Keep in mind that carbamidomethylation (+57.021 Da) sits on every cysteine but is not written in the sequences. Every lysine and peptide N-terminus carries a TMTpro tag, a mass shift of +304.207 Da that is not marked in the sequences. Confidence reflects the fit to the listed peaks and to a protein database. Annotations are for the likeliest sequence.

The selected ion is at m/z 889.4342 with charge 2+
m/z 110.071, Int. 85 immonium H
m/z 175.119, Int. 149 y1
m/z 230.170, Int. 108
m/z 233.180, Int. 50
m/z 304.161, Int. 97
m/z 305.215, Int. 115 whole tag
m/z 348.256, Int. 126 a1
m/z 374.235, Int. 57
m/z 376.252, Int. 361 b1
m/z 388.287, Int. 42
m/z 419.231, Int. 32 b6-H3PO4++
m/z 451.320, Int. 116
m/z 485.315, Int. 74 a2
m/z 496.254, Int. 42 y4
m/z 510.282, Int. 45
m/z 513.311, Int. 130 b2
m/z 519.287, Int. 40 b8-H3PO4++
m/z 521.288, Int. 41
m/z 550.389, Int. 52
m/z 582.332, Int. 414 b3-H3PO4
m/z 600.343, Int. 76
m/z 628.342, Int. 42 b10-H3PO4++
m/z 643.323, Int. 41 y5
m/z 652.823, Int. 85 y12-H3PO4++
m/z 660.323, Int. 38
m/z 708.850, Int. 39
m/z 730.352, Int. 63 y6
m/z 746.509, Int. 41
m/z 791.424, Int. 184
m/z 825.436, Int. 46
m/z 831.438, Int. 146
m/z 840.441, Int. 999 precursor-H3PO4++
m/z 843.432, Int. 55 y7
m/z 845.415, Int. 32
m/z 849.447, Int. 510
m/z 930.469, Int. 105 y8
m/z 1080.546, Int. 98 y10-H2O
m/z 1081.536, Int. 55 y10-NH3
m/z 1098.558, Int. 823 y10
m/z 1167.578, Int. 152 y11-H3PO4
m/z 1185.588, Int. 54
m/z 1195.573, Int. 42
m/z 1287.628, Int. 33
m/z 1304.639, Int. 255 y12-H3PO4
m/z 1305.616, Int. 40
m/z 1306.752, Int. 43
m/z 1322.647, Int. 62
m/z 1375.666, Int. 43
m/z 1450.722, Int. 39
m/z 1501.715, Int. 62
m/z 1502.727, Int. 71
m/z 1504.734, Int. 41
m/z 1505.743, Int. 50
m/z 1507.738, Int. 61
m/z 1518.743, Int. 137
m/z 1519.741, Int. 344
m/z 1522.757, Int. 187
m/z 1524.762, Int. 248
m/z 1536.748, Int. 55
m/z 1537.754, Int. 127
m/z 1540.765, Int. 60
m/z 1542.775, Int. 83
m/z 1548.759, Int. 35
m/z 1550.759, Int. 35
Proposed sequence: AHS(+79.97)PASLSFASYR (very high)
Modified residues: phosphorylation on S3
Theoretical neutral mass: 1776.8521 Da
Precursor mass error: +1.0 ppm
Bond coverage: 9 of 12
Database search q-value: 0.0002
Taxon: Homo sapiens
Neutral mass: 1776.854 Da

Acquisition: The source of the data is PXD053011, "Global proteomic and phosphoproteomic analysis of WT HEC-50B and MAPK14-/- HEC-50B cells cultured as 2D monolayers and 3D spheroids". Taxon: Homo sapiens. Conditions of this sample: strain: HEC-50B; material: cells; time: 12 days culture; extract: phosphopeptides (Fe-NTA enrichment); mixed conditions: wild type and MAPK14 knockout, 2D monolayer and 3D spheroid; fraction: 1. Proteolysis: trypsin. The fragmentation method was HCD, and the measurements were made on Orbitrap Exploris 480.